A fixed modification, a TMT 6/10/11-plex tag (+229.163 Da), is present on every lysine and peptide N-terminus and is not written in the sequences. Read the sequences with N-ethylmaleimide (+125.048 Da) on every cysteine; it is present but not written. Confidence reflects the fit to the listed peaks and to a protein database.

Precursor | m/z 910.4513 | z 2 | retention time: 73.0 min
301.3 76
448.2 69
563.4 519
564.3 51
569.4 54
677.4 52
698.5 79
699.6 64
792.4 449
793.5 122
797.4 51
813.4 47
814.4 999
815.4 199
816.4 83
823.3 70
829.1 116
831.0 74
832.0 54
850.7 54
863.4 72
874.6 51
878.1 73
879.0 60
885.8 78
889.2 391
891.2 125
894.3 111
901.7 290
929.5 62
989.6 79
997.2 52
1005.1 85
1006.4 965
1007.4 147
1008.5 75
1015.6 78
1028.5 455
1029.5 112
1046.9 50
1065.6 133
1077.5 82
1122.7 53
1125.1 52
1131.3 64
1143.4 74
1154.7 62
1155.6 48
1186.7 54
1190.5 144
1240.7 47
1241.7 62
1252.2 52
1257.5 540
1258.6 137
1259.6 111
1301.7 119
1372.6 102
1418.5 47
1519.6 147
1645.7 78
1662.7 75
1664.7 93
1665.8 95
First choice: AFDNDVDALCNLR (high, 99%)
Mods: only the fixed ones
Chemical formula: C75[13C]4H123N20[15N]O26S
Precursor error: +5.9 ppm
Explained intensity: 63%
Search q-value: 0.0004
Species: Mus musculus
Residues the ladder does not order: N11-L12
Peak annotations:
814.4 y6
1006.4 b7
1257.5 y10
563.4 b3
1028.5 y8
792.4 b5
815.4 y6 M+1
1007.4 b7 M+1
1519.6 y12
1190.5 b9
1258.6 y10 M+1
793.5 b5 M+1
1029.5 y8 M+1
1372.6 y11
1077.5 b8
1645.7 b12
301.3 b1
1143.4 y9
863.4 a6
448.2 b2
929.5 y7
677.4 b4
564.3 b3 M+1
797.4 y6-17
1418.5 b10

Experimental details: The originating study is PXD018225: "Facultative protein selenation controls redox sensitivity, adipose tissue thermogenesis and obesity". Taxon: Mus musculus. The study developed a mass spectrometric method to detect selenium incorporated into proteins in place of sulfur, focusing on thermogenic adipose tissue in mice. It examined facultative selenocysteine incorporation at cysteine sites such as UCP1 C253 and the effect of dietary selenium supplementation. Protein digestion was performed with trypsin. Fragmentation by CID; spectra measured on LTQ Orbitrap Velos. Expect fragment mass errors of up to 0.5 m/z.